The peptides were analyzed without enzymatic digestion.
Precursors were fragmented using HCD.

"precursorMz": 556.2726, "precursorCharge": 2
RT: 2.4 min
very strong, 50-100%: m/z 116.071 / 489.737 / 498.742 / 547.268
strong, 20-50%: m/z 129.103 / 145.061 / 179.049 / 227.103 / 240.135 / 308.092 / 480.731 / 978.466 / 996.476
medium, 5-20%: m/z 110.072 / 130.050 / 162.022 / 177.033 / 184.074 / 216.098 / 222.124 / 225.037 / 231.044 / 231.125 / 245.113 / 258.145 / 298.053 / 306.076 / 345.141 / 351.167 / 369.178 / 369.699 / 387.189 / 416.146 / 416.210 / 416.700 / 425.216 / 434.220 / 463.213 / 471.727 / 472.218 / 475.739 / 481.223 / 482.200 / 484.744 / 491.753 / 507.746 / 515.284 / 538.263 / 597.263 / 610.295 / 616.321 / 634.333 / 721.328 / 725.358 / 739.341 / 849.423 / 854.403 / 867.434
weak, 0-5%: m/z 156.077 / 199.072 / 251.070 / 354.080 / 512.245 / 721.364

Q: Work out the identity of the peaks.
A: y1+ = 116.071 | b8++ = 498.742 | b8-H2O++ = 489.737 | prec-H2O++ = 547.268 | y2-H2O+ = 227.103 | b2-H2O+ = 240.135 | b8-H2O+ = 978.466 | b8+ = 996.476 | y7+ = 854.403 | b7++ = 434.220 | b7-H2O+ = 849.423 | y8++ = 491.753 | b3+ = 387.189 | b5-H2O+ = 634.333 | y5+ = 597.263 | b7-H2O++ = 425.216 | int(SQE) = 345.141 | b7+ = 867.434 | int(SQ) = 216.098 | int(HSQE) = 482.200 | b2+ = 258.145 | b3-H2O+ = 369.178 | y2+ = 245.113 | immonium H = 110.072 | y6+ = 725.358 | b4+ = 515.284 | b6-H2O+ = 721.364

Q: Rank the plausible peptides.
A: EKEKHSQEP (confidence 99%)

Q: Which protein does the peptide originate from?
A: Cytochrome P450 2E1 (Cyp2e1, Q05421), residues 274 to 282.

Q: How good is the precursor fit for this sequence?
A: We calculate m/z 556.2726, so the error is +0.1 ppm.

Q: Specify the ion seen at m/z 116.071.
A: m/z: 116.071 | Ion: y1+ | Description: the last residue (P), charge 1+